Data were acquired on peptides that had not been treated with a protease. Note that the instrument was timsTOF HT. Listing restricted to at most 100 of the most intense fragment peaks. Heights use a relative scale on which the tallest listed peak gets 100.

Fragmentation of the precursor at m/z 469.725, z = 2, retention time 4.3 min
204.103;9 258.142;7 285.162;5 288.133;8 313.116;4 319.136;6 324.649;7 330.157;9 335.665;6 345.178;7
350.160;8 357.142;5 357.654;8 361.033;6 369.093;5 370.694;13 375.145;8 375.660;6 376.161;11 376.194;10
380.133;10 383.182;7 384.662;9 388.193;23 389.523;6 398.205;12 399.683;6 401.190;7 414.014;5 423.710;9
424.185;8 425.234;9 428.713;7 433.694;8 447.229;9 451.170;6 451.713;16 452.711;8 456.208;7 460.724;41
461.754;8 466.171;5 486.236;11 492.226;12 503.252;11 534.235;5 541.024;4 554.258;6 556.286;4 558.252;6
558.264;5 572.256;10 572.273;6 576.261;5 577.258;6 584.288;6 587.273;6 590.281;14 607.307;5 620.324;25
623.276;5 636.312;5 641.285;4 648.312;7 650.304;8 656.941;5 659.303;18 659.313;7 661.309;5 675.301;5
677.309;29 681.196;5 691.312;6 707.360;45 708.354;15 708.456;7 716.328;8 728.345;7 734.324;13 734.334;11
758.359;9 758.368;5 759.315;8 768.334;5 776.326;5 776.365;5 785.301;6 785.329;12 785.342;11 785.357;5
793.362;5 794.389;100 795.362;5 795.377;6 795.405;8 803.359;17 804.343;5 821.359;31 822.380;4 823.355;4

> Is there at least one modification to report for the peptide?
No modification to report.

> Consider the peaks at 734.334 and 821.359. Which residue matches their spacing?
The residue matching the gap of 87.025 is serine (S), residue mass 87.032.

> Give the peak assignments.
492.226 → y5
620.324 → y6 +K
707.360 → y7 +S
794.389 → y8 +S
576.261 → b6
734.334 → b8 +GT
821.359 → b9 +S
345.178 → y4-18
776.365 → y8-18
558.252 → b6-18
716.328 → b8-18
803.359 → b9-18
804.343 → b9-17
460.724 → precursor-18^2+

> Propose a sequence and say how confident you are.
1) GSSSKEGTSV | good, 95%

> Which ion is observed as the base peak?
The m/z 794.389 peak is y8, meaning the last 8 residues (SSKEGTSV), charge 1+.

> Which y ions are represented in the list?
y5, y6, y7 and y8.